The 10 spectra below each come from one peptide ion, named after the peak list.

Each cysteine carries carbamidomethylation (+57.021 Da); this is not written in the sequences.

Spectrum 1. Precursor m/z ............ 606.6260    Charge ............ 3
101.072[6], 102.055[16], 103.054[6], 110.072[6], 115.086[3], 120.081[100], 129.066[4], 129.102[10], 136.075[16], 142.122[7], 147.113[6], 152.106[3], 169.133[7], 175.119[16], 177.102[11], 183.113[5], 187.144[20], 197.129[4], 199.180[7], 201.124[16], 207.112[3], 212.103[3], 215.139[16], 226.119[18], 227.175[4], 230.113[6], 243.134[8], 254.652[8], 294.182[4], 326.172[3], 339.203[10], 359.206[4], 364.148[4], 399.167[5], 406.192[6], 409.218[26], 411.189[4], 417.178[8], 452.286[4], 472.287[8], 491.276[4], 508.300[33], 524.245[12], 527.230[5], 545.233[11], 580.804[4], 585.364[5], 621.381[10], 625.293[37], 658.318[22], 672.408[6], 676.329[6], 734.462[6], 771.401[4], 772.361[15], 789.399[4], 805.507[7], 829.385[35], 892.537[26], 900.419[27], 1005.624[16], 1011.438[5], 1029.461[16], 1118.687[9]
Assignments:
F immonium 120.081
y5 625.293
y7 829.385
y8 900.419
y3 409.218
b6-H2O 658.318
y9 1029.461
int. LE-CO 215.139
a1 102.055
y1 175.119
y6 772.361
y4 524.245
b5-H2O 545.233
b4-H2O 417.178
int. LE 243.134
int. LL-CO 199.180
Q immonium 101.072
y7-H2O²⁺ 406.192
b6 676.329
int. TQ 230.113
b7-H2O 771.401
int. FTD 364.148
int. LL 227.175
int. AG 129.066
int. TQ-H2O 212.103
Matches:
- EGFTQLLEAGFTDSFR [99%]

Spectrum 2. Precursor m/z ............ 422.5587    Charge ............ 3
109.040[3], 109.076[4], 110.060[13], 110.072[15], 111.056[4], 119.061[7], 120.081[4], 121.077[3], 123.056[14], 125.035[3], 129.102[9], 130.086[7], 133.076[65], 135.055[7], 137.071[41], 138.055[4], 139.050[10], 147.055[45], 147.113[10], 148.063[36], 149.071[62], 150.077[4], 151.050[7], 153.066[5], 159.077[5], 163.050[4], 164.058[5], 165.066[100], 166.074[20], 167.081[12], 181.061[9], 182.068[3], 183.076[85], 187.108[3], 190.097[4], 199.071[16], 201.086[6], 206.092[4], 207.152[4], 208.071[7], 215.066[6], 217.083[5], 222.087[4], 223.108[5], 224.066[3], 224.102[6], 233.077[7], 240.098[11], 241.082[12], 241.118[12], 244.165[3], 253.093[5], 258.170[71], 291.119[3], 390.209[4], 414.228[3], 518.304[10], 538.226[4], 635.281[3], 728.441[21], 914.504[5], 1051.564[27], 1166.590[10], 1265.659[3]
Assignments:
y10 1051.564
y7 728.441
H immonium 110.072
y5 518.304
y11 1166.590
y1 147.113
y1-H2O 129.102
y1-NH3 130.086
y9 914.504
b5 538.226
a2 187.108
precursor 1265.659
b6 635.281
Matches:
- VDHGEPIGRGTK [90%]

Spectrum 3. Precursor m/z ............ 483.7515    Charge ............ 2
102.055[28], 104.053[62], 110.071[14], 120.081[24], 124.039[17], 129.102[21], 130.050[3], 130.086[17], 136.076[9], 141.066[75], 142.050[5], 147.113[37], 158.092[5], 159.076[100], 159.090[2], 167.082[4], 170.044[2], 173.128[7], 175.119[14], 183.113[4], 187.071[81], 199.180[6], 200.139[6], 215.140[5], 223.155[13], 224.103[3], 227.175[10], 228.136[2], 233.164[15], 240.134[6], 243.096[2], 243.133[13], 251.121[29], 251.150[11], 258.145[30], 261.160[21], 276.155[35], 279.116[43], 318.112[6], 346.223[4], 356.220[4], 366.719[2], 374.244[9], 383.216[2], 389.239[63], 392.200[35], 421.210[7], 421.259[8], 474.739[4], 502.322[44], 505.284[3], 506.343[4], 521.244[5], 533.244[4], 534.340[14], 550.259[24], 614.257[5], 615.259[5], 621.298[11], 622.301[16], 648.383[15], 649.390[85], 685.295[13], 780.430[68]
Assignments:
a2 159.076
y5 649.390
b2 187.071
y6 780.430
y3 389.239
M immonium 104.053
y4 502.322
int. MF 279.116
y1 147.113
y2 276.155
int. MFI 392.200
y2-H2O 258.145
int. MF-CO 251.121
E immonium 102.055
F immonium 120.081
y1-H2O 129.102
int. FI 261.160
y1-NH3 130.086
int. FI-CO 233.164
int. LE 243.133
int. IL 227.175
int. FIL 374.244
b3 318.112
int. IL-CO 199.180
int. LE-CO 215.140
int. EMFI 521.244
int. ILE 356.220
int. MFIL 505.284
Matches:
- GEMFILEK [99%]

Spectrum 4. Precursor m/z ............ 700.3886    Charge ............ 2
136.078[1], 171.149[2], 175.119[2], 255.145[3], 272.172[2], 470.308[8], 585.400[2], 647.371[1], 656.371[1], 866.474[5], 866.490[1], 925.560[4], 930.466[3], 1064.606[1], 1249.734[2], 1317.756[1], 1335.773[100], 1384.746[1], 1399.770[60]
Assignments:
precursor 1399.770
y4 470.308
b8-CH4SO 866.474
y8 925.560
y2-NH3 255.145
b8 930.466
y2 272.172
a2 171.149
y1 175.119
b10-CH4SO 1064.606
y6 656.371
Matches:
- VVM[+15.9949]ELRADVVPR [90%]

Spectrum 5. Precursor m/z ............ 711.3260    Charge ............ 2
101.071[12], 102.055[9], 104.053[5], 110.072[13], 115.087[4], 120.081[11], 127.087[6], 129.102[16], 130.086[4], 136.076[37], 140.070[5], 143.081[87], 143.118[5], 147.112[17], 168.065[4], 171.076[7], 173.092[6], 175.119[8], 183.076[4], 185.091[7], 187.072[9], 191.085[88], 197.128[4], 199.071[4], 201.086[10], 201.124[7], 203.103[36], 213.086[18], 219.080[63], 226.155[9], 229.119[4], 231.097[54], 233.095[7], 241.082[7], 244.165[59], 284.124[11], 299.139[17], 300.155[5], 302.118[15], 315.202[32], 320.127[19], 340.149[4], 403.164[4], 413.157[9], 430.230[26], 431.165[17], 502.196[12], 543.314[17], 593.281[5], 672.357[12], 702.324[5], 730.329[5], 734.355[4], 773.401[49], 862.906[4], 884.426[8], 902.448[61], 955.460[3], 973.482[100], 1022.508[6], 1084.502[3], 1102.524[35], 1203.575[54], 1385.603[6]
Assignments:
y9 973.482
a2 191.085
b2 219.080
y8 902.448
y2 244.165
int. TE 231.097
y11 1203.575
y7 773.401
int. TE-CO 203.103
y10 1102.524
y3 315.202
y4 430.230
b3 320.127
int. TE-H2O 213.086
y1 147.112
y5 543.314
y1-H2O 129.102
b3-H2O 302.118
b5-H2O 502.196
y6 672.357
int. DAP 284.124
int. EA 201.086
y2-H2O 226.155
E immonium 102.055
int. DA 187.072
y8-H2O 884.426
int. ID-CO 201.124
int. MT 233.095
int. EA-CO 173.092
y11-H2O²⁺ 593.281
int. IDA 300.155
M immonium 104.053
precursor-H2O²⁺ 702.324
y1-NH3 130.086
int. ID 229.119
int. EA-H2O 183.076
Matches:
- SMTEAETEIDAPK [99%]

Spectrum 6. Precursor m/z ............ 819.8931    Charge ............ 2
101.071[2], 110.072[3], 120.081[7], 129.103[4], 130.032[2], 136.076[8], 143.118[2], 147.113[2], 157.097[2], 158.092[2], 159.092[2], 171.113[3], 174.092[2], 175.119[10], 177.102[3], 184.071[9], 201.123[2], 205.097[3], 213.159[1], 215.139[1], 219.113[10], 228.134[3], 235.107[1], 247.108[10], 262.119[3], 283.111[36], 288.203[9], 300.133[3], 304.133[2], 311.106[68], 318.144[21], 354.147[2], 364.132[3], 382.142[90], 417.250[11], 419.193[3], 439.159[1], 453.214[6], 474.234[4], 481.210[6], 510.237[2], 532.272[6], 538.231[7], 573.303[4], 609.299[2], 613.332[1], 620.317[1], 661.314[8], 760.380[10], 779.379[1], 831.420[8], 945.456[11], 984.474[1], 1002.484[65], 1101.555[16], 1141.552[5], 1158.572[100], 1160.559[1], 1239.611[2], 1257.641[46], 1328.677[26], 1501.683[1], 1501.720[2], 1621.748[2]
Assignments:
y11 1158.572
b3 382.142
b2 311.106
y9 1002.484
y12 1257.641
a2 283.111
y13 1328.677
b3-CH4SO 318.144
y10 1101.555
y8 945.456
y6 760.380
y1 175.119
b2-CH4SO 247.108
y2 288.203
y5 661.314
Y immonium 136.076
y7 831.420
b5 538.231
b4 481.210
y4 532.272
a4 453.214
y11-NH3 1141.552
int. VG-CO 129.103
b5-CH4SO 474.234
b6-CH4SO 573.303
b3-H2O 364.132
int. AV 171.113
int. AVG 228.134
int. AV-CO 143.118
a5 510.237
a3 354.147
int. VG 157.097
y1-NH3 158.092
y9-H2O 984.474
int. YA 235.107
y12-H2O²⁺ 620.317
Matches:
- M[+15.9949]YAVGVGNAVEDELR [99%]

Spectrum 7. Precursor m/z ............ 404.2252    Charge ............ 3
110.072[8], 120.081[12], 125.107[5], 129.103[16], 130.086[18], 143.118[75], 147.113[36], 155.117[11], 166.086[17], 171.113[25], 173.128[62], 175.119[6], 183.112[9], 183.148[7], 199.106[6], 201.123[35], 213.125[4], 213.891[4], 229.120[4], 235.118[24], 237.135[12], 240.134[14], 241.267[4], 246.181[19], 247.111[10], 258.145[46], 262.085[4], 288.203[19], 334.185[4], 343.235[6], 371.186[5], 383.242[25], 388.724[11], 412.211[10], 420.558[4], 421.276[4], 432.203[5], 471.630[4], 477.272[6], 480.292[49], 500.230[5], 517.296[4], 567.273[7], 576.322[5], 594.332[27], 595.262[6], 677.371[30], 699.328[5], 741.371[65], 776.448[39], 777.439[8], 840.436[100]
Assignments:
y7 840.436
int. GI-CO 143.118
y6 741.371
a2 173.128
y4 480.292
b3 258.145
y1 147.113
b2 201.123
y6-CH4SO 677.371
y5 594.332
int. GI 171.113
y3 383.242
int. PH 235.118
y2 246.181
y1-NH3 130.086
y1-H2O 129.103
b3-H2O 240.134
int. HV 237.135
int. VM[+15.9949] 247.111
y7-NH3²⁺ 412.211
b2-H2O 183.112
H immonium 110.072
y6²⁺ 371.186
int. M[+15.9949]N 262.085
int. PHV 334.185
Matches:
- LSGIVM[+15.9949]NPHVK [99%]

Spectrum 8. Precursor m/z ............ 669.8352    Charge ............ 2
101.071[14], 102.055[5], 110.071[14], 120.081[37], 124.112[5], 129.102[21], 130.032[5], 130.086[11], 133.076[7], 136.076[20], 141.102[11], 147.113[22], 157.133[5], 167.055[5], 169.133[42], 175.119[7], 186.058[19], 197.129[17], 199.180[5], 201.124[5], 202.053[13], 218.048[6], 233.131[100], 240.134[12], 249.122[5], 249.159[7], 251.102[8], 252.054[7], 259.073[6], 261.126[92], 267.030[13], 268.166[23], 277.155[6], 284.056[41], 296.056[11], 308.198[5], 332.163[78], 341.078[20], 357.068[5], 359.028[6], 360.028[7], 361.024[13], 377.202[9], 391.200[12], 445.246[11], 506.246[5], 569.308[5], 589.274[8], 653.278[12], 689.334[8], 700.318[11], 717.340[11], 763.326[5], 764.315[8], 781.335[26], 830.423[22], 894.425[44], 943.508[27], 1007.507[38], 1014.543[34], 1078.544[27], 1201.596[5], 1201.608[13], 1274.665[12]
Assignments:
a2 233.131
b2 261.126
b3 332.163
y7 894.425
y8 1007.507
y9-CH4SO 1014.543
y8-CH4SO 943.508
y9 1078.544
y6 781.335
b3-CH4SO 268.166
y1 147.113
y7-CH4SO 830.423
y1-H2O 129.102
b2-CH4SO 197.129
Q immonium 101.071
y5 653.278
b4 445.246
y6-CH4SO 717.340
y1-NH3 130.086
y3 377.202
y6-NH3 764.315
y6-H2O 763.326
y4 506.246
E immonium 102.055
Matches:
- M[+15.9949]LALIQM[+15.9949]ETEK [99%]

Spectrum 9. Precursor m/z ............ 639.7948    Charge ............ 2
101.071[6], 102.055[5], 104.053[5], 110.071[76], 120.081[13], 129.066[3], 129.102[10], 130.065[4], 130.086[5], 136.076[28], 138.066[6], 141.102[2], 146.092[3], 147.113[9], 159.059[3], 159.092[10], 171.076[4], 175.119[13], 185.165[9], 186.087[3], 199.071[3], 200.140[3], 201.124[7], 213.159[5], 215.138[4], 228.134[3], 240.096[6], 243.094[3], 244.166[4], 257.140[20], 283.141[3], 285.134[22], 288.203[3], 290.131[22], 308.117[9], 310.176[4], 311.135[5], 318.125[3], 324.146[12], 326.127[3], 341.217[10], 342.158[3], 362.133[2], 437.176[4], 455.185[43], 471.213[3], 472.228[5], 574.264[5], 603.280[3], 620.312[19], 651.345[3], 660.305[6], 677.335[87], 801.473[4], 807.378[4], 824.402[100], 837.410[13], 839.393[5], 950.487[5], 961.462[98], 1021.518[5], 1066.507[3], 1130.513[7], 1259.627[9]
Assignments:
y7 824.402
y8 961.462
y6 677.335
H immonium 110.071
b3 455.185
Y immonium 136.076
a2 290.131
int. HF 285.134
int. HF-CO 257.140
y5 620.312
y1 175.119
F immonium 120.081
int. WH 324.146
W immonium 159.092
y9-NH3 1130.513
y6-NH3 660.305
Q immonium 101.071
M immonium 104.053
b3-H2O 437.176
y7-NH3 807.378
int. WHF 471.213
int. PGQ 283.141
y5-NH3 603.280
b2 318.125
int. HFG 342.158
int. GQ 186.087
Matches:
- MWHFGPGQYR [99%]

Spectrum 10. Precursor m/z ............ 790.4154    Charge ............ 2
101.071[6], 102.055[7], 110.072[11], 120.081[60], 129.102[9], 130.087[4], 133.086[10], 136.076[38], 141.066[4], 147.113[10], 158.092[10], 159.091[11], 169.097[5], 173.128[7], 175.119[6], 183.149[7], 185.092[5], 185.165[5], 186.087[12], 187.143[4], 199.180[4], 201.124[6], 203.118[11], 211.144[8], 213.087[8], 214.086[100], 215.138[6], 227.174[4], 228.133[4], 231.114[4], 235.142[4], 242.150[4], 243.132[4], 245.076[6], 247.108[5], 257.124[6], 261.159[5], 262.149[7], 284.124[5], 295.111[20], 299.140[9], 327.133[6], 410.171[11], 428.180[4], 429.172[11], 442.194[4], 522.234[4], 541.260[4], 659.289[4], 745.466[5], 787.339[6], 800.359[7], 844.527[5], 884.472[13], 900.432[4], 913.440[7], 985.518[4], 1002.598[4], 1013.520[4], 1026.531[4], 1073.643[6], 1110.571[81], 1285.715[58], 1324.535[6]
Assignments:
F immonium 120.081
y12 1285.715
b2 295.111
y1 147.113
y1-H2O 129.102
Q immonium 101.071
y10 1073.643
int. PDA 284.124
y7 844.527
y6 745.466
y9 1002.598
y1-NH3 130.087
b2-CH4SO 231.114
int. PDASAV 541.260
int. PDASA 442.194
Matches:
- FM[+15.9949]PDASAVMQLLLK [90%]

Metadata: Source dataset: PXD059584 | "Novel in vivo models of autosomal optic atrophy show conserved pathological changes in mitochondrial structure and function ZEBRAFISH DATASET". Sample organism: Danio rerio. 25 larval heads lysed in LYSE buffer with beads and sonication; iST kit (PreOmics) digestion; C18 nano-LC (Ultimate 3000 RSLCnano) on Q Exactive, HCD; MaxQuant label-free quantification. Enzyme used for proteolysis: trypsin. Acquisition instrument: Q Exactive. The software merged each recognised isotope cluster into one peak at charge 1.